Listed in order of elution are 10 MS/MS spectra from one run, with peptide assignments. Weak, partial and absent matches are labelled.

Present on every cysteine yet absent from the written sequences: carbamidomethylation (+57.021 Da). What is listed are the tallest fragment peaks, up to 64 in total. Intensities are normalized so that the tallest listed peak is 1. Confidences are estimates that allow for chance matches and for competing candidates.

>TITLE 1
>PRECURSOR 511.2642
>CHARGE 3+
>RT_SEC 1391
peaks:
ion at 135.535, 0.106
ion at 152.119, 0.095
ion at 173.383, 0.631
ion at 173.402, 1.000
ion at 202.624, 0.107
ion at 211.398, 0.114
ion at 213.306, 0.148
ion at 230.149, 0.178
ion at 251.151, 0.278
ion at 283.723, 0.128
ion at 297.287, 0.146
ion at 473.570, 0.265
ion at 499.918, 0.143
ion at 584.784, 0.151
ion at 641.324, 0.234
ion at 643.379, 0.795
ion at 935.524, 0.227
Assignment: LHLHFEHLNSER
Estimated confidence: about even, 60%
Precursor neutral mass: 1530.771 Da
Assigned peaks: 251.15 -> b2; 473.57 -> y11+++; 584.78 -> y9++; 641.32 -> y10++

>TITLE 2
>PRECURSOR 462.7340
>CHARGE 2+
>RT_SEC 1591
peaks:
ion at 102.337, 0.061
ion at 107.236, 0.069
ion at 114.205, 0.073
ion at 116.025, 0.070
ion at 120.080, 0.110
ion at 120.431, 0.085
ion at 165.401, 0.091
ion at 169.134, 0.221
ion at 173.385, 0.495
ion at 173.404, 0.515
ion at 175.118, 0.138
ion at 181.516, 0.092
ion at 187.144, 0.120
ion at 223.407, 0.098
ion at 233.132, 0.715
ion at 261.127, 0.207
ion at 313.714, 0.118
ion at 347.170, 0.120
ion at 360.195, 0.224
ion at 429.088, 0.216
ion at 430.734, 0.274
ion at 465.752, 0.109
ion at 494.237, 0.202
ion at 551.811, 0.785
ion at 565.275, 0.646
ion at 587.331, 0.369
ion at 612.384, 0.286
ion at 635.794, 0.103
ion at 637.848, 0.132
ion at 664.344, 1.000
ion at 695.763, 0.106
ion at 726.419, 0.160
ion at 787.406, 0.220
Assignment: M(ox)IVAFGDR
Estimated confidence: almost certain, 99%
Theoretical neutral mass: 923.4535 Da | Bonds covered: 5 of 7 | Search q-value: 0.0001 | Precursor neutral mass: 923.453 Da
Assigned peaks: 120.08 -> F immonium; 175.12 -> y1; 233.13 -> a2; 261.13 -> b2; 347.17 -> y3; 360.20 -> b3; 430.73 -> p-CH4SO++; 494.24 -> y4; 565.28 -> y5; 664.34 -> y6

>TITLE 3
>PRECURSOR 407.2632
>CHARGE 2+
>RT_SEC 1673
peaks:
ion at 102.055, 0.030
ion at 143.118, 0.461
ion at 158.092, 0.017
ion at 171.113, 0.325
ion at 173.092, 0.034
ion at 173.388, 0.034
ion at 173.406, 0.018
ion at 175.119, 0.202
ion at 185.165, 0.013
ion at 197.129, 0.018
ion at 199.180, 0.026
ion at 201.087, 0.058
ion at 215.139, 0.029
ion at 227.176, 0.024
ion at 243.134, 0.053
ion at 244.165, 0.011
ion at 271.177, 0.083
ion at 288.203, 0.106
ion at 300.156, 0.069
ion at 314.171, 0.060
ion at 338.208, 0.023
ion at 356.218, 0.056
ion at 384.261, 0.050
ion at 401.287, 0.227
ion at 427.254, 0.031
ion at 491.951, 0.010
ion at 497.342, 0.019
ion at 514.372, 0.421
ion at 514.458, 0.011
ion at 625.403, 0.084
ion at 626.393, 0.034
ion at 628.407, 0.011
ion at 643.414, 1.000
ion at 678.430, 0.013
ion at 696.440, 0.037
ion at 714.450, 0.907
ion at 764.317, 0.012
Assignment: VAELLIR
Estimated confidence: almost certain, 99%
Theoretical neutral mass: 812.5120 Da | Bonds covered: 6 of 6 | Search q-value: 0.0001 | Precursor neutral mass: 812.512 Da
Assigned peaks: 102.06 -> E immonium; 143.12 -> a2; 158.09 -> y1-NH3; 171.11 -> b2; 173.09 -> int(AE-CO); 175.12 -> y1; 199.18 -> int(LL-CO); 201.09 -> int(AE); 215.14 -> int(EL-CO); 227.18 -> int(LL); 243.13 -> int(EL); 271.18 -> y2-NH3; 288.20 -> y2; 300.16 -> b3; 314.17 -> int(AEL); 338.21 -> int(ELL-H2O); 356.22 -> int(ELL); 384.26 -> y3-NH3; 401.29 -> y3; 427.25 -> int(AELL); 497.34 -> y4-NH3; 514.37 -> y4; 625.40 -> y5-H2O; 626.39 -> y5-NH3; 643.41 -> y5; 696.44 -> y6-H2O; 714.45 -> y6

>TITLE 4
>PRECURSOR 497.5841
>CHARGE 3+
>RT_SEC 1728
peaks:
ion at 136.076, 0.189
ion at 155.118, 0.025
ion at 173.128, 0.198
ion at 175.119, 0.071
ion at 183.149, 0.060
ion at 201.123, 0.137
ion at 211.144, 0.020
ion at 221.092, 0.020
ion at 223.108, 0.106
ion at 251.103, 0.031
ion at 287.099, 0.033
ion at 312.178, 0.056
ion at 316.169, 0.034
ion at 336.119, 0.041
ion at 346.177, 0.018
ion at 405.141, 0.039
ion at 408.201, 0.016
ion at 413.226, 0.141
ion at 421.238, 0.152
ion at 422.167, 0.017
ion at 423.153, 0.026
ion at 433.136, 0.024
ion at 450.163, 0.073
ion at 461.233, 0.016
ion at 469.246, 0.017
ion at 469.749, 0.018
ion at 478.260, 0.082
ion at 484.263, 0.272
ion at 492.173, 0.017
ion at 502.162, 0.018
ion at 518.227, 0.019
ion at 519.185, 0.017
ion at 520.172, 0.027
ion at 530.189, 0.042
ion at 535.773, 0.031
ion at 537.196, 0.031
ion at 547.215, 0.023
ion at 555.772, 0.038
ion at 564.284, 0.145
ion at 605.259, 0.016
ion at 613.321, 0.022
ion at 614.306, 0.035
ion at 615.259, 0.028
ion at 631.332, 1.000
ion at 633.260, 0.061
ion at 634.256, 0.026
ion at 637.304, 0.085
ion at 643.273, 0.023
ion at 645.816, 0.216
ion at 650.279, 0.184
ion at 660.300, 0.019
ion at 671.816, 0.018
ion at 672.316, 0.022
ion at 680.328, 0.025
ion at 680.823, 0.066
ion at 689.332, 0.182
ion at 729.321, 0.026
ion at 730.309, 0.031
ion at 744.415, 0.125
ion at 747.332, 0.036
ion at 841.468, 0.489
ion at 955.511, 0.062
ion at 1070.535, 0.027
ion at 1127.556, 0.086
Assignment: LSYGDNPIFATHR
Estimated confidence: almost certain, 99%
Theoretical neutral mass: 1489.7314 Da | Bonds covered: 12 of 12 | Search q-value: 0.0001 | Precursor neutral mass: 1489.730 Da
Assigned peaks: 136.08 -> Y immonium; 173.13 -> a2; 175.12 -> y1; 183.15 -> int(PI-CO); 201.12 -> b2; 211.14 -> int(PI); 221.09 -> int(YG); 223.11 -> int(SY-CO); 251.10 -> int(SY); 287.10 -> int(GDN); 312.18 -> y2; 316.17 -> y5++; 336.12 -> int(YGD); 346.18 -> b3-H2O; 413.23 -> y3; 421.24 -> y7++; 423.15 -> int(SYGD); 450.16 -> int(YGDN); 469.75 -> y8-NH3++; 478.26 -> y8++; 484.26 -> y4; 518.23 -> b5-H2O; 535.77 -> y9++; 555.77 -> y10-NH3++; 564.28 -> y10++; 613.32 -> y5-H2O; 614.31 -> y5-NH3; 631.33 -> y5; 637.30 -> y11-NH3++; 645.82 -> y11++; 650.28 -> b6; 680.33 -> y12-H2O++; 680.82 -> y12-NH3++; 689.33 -> y12++; 729.32 -> b7-H2O; 730.31 -> b7-NH3; 744.42 -> y6; 747.33 -> b7; 841.47 -> y7; 955.51 -> y8; 1070.54 -> y9; 1127.56 -> y10

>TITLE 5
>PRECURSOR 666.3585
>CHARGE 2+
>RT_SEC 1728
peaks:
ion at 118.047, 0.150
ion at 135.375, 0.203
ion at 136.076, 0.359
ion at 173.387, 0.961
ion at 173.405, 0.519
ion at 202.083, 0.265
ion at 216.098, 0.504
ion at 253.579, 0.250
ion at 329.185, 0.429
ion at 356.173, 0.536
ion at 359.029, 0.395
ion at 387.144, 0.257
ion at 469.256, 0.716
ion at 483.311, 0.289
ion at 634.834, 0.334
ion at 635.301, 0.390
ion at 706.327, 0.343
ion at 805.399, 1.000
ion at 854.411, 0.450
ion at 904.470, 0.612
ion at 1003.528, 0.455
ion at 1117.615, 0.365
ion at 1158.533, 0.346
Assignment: SQLVVVAGMSGAGR
Estimated confidence: highly likely, 90%
Theoretical neutral mass: 1330.7027 Da | Bonds covered: 6 of 13 | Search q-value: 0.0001 | Precursor neutral mass: 1330.702 Da
Assigned peaks: 216.10 -> b2; 329.19 -> b3; 635.30 -> y7; 706.33 -> y8; 805.40 -> y9; 904.47 -> y10; 1003.53 -> y11

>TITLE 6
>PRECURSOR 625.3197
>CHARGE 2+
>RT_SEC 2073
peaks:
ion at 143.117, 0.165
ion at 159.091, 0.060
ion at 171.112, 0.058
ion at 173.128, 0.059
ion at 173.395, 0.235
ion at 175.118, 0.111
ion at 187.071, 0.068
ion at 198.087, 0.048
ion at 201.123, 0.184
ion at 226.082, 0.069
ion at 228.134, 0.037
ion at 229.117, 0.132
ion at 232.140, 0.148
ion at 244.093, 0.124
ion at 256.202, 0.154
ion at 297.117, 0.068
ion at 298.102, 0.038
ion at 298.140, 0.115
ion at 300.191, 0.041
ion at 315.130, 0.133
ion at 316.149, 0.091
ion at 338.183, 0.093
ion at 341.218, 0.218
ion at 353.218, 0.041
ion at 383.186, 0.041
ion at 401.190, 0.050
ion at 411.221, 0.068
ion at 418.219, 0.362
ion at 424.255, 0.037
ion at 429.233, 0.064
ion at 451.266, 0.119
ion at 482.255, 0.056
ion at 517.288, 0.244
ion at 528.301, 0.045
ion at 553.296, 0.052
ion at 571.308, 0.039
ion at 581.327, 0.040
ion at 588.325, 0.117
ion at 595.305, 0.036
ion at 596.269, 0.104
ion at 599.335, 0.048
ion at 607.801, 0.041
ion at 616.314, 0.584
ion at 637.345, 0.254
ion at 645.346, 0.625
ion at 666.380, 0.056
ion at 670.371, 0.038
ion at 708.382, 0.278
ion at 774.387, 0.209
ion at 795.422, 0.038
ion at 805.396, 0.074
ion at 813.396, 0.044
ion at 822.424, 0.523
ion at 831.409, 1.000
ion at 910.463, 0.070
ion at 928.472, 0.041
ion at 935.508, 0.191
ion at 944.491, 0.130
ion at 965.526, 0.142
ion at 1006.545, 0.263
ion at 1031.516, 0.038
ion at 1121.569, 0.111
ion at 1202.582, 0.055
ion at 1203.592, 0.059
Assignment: QDALNAWIYR
Estimated confidence: almost certain, 99%
Theoretical neutral mass: 1248.6251 Da | Bonds covered: 9 of 9 | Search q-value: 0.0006 | Precursor neutral mass: 1248.625 Da
Assigned peaks: 159.09 -> W immonium; 175.12 -> y1; 226.08 -> b2-H2O; 244.09 -> b2; 297.12 -> b3-H2O; 298.10 -> b3-NH3; 315.13 -> b3; 338.18 -> y2; 451.27 -> y3; 596.27 -> b6-NH3; 616.31 -> p-H2O++; 637.35 -> y4; 708.38 -> y5; 805.40 -> y6-NH3; 822.42 -> y6; 935.51 -> y7; 1006.55 -> y8; 1121.57 -> y9
Probably co-isolated: VESIVAAGGGSLGEGAVWGR (3+), giving 229.12 -> b2; 232.14 -> y2; 316.15 -> b3; 418.22 -> y3; 429.23 -> b4; 517.29 -> y4; 528.30 -> b5; 588.33 -> y5; 599.34 -> b6; 645.35 -> y6; 670.37 -> b7; 774.39 -> y7; 831.41 -> y8; 928.47 -> b11; 944.49 -> y9; 1202.58 -> y13

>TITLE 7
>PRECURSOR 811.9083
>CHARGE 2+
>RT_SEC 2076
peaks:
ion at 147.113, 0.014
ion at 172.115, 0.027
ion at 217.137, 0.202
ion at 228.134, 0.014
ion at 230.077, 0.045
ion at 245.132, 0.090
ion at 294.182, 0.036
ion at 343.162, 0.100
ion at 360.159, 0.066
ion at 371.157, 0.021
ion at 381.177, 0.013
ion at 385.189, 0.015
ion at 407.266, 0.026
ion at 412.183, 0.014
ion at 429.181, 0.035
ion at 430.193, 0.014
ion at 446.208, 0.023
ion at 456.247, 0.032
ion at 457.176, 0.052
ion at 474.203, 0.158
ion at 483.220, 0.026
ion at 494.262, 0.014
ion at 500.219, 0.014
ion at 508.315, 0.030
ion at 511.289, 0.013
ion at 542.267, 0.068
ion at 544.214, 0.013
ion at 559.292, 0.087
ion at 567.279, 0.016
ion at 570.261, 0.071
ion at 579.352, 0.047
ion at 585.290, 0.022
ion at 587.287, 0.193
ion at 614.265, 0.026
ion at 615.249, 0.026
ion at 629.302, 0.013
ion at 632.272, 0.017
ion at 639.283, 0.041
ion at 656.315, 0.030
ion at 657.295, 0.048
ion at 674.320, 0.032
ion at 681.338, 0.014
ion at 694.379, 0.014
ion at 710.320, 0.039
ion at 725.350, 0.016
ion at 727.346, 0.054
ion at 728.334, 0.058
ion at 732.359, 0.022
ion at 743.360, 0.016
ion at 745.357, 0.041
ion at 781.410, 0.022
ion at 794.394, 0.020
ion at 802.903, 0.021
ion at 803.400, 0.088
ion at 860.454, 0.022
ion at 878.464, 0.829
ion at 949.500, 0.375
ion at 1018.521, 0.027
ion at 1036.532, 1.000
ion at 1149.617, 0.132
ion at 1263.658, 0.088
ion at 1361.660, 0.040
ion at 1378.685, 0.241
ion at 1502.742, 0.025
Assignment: DM(ox)AGLGLARPHSEPR
Estimated confidence: less likely, 30%
Lower-ranked matches: DM(ox)AGLGLAPRHSEPR [less likely, 30%]
The peaks leave doubt about the order of one residue pair.
Precursor neutral mass: 1621.802 Da
Assigned peaks, assuming the first: 228.13 -> int(GLG); 559.29 -> b11-H2O++; 656.32 -> b7-H2O; 674.32 -> b7; 727.35 -> b8-H2O; 745.36 -> b8; 802.90 -> p-H2O++; 803.40 -> p-NH3++; 860.45 -> y7-H2O; 878.46 -> y7; 949.50 -> y8

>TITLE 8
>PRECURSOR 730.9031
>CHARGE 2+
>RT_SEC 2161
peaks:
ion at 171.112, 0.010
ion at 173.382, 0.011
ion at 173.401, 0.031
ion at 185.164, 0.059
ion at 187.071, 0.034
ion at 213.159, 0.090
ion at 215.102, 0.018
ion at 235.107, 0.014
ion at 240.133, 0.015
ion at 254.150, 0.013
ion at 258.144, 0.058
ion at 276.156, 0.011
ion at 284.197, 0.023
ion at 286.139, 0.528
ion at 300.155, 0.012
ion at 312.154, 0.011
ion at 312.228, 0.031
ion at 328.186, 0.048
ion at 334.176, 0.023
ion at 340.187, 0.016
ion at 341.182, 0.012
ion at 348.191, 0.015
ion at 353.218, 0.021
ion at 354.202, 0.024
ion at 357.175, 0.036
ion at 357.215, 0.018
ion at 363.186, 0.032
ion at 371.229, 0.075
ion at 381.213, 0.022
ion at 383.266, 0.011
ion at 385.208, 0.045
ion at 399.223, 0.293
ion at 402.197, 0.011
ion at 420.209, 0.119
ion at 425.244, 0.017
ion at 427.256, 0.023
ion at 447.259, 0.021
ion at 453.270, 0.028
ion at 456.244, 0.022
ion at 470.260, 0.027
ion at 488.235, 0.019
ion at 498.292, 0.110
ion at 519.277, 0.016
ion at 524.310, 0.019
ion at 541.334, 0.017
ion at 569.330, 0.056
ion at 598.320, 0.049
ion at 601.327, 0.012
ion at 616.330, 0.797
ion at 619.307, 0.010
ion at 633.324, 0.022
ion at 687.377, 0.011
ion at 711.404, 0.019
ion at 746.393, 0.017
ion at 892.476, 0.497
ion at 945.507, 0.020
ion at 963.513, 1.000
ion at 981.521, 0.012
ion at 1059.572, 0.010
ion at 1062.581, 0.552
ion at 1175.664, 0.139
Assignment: ADVLVAYLPVGSEK
Estimated confidence: almost certain, 99%
Theoretical neutral mass: 1459.7922 Da | Bonds covered: 10 of 13 | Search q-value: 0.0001 | Precursor neutral mass: 1459.792 Da
Assigned peaks: 171.11 -> int(VA); 185.16 -> int(VL-CO); 187.07 -> b2; 213.16 -> int(VL); 215.10 -> int(DV); 235.11 -> int(AY); 254.15 -> int(PVG); 258.14 -> a3; 276.16 -> y2; 284.20 -> int(LVA); 286.14 -> b3; 312.23 -> int(VLV); 328.19 -> int(DVL); 334.18 -> int(VAY); 341.18 -> int(PVGS); 348.19 -> int(AYL); 363.19 -> y3; 371.23 -> a4; 381.21 -> b4-H2O; 383.27 -> int(VLVA); 399.22 -> b4; 402.20 -> y4-H2O; 420.21 -> y4; 427.26 -> int(DVLV); 447.26 -> int(LVAY); 498.29 -> b5; 519.28 -> y5; 541.33 -> a6; 569.33 -> b6; 598.32 -> y6-H2O; 616.33 -> y6; 711.40 -> y7-H2O; 892.48 -> y8; 945.51 -> y9-H2O; 963.51 -> y9; 1062.58 -> y10; 1175.66 -> y11

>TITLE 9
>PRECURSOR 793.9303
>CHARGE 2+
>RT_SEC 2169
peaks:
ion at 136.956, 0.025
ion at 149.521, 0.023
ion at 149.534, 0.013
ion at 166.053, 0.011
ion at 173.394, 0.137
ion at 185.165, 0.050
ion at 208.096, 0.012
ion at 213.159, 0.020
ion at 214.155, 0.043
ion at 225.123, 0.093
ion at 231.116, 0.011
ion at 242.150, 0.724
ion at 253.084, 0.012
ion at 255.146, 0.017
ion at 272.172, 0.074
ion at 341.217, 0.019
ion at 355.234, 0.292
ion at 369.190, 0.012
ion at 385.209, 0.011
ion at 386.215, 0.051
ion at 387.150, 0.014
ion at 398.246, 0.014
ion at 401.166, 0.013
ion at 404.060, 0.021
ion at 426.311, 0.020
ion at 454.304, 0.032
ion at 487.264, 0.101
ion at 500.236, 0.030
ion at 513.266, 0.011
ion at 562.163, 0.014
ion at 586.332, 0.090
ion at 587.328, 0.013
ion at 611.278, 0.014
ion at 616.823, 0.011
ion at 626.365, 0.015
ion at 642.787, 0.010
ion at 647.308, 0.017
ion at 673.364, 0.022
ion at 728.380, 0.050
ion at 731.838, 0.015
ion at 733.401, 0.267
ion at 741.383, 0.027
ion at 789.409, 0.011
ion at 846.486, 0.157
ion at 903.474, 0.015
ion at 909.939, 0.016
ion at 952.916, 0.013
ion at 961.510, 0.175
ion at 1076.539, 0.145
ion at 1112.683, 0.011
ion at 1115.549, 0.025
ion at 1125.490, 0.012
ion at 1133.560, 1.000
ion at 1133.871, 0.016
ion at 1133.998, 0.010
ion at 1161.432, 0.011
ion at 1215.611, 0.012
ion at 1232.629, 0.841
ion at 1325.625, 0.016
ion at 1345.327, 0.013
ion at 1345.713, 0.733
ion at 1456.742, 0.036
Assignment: IQIVGDDIFVTNPR
Estimated confidence: almost certain, 99%
Theoretical neutral mass: 1585.8464 Da | Bonds covered: 11 of 13 | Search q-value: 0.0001 | Precursor neutral mass: 1585.846 Da
Assigned peaks: 185.17 -> int(IV-CO); 213.16 -> int(IV); 214.16 -> a2; 225.12 -> b2-NH3; 242.15 -> b2; 255.15 -> y2-NH3; 272.17 -> y2; 341.22 -> int(QIV); 355.23 -> b3; 369.19 -> y3-NH3; 385.21 -> int(IVGD); 386.22 -> y3; 387.15 -> int(VGDD); 401.17 -> int(GDDI); 426.31 -> a4; 454.30 -> b4; 487.26 -> y4; 586.33 -> y5; 616.82 -> y11++; 673.36 -> y12++; 728.38 -> y13-H2O++; 733.40 -> y6; 741.38 -> b7; 846.49 -> y7; 961.51 -> y8; 1076.54 -> y9; 1115.55 -> y10-H2O; 1133.56 -> y10; 1215.61 -> y11-NH3; 1232.63 -> y11; 1345.71 -> y12; 1456.74 -> y13-NH3

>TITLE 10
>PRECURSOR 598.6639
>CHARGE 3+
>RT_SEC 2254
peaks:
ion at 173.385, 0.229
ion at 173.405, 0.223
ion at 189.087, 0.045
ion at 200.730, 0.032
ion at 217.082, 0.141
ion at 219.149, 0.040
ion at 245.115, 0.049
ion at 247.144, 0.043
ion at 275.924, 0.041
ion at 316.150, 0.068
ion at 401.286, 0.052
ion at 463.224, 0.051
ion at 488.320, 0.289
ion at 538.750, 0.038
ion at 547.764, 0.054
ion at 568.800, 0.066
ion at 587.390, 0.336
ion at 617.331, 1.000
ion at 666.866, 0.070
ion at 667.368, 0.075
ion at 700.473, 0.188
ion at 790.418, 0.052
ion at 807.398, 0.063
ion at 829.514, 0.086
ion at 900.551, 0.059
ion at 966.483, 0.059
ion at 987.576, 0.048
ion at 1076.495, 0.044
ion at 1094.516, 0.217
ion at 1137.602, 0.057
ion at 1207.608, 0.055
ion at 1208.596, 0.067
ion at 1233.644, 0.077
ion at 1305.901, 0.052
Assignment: ELEHGQLSAELVSLIR
Estimated confidence: highly likely, 90%
Theoretical neutral mass: 1792.9683 Da | Bonds covered: 7 of 15 | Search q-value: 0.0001 | Precursor neutral mass: 1792.970 Da
Assigned peaks: 401.29 -> y3; 488.32 -> y4; 538.75 -> b10-H2O++; 547.76 -> b10++; 587.39 -> y5; 700.47 -> y6; 807.40 -> b7; 829.51 -> y7; 900.55 -> y8; 987.58 -> y9; 1076.50 -> b10-H2O; 1094.52 -> b10; 1207.61 -> b11

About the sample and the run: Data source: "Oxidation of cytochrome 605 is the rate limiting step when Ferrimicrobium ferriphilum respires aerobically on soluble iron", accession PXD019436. Source organism: Ferrimicrobium acidiphilum DSM 19497. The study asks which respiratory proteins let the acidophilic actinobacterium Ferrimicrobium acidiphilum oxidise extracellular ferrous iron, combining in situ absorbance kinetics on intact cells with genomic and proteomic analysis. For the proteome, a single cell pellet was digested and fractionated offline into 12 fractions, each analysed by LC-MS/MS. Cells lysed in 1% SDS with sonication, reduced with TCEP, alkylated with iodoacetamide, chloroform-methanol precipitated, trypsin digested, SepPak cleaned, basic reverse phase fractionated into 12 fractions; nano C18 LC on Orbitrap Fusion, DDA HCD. Recorded for this sample: run type: fraction series; strain: DSM 19497; material: cells; fraction: basic reverse phase fraction 11. Proteins were proteolysed with trypsin. Spectra were acquired by HCD fragmentation; the instrument was Orbitrap Fusion.